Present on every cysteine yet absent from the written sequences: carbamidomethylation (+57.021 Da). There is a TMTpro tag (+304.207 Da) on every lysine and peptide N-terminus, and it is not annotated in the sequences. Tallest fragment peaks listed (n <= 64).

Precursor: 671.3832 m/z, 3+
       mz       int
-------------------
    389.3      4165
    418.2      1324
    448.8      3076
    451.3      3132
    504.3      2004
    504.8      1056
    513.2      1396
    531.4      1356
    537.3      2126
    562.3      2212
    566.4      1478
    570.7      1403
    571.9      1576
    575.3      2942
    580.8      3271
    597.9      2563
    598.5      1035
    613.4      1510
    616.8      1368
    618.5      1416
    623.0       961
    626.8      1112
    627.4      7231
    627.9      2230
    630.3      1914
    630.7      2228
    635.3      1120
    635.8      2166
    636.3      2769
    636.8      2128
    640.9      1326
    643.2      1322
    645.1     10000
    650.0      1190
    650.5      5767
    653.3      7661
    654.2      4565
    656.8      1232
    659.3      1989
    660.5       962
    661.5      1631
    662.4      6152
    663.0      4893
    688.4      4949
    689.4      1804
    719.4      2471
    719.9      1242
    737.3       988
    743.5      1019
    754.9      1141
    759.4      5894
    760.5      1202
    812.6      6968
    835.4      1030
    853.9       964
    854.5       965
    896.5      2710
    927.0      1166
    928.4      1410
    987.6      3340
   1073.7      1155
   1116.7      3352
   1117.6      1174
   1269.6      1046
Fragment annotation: y3 at 389.3 | b1 at 418.2 | y8++ at 448.8 | y4 at 504.3 | b2 at 531.4 | y10++ at 570.7 | y5 at 575.3 | b8-H2O++ at 618.5 | b8++ at 627.4 | y11++ at 635.3 | b9++ at 663.0 | y6 at 688.4 | y6 isotope at 689.4 | b10++ at 719.4 | b4 at 743.5 | b11++ at 754.9 | y7 at 759.4 | y7 isotope at 760.5 | b12++ at 812.6 | y8 at 896.5 | b6 at 987.6 | b7 at 1116.7 | b7 isotope at 1117.6 | y11 at 1269.6
Suggested sequence: ILVIEDEHALADTLR [confident]
Mods: only the fixed ones | Chemical formula: C83[13C]7H151N21[15N]2O28 | Calculated monoisotopic mass: 2011.1274 Da | Precursor error: +0.2 ppm | Backbone bonds with an ion: 11 of 14 | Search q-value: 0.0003 | Species: Streptomyces formicae | Measured neutral mass: 2011.128 Da | Order taken from the database: V3-I4, T13-R15

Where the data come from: The material is from Streptomyces formicae. Enzymatic digestion was performed using trypsin. Instrument used: Orbitrap Eclipse. Fragmentation used: CID. Expect fragment mass errors of up to 0.5 m/z.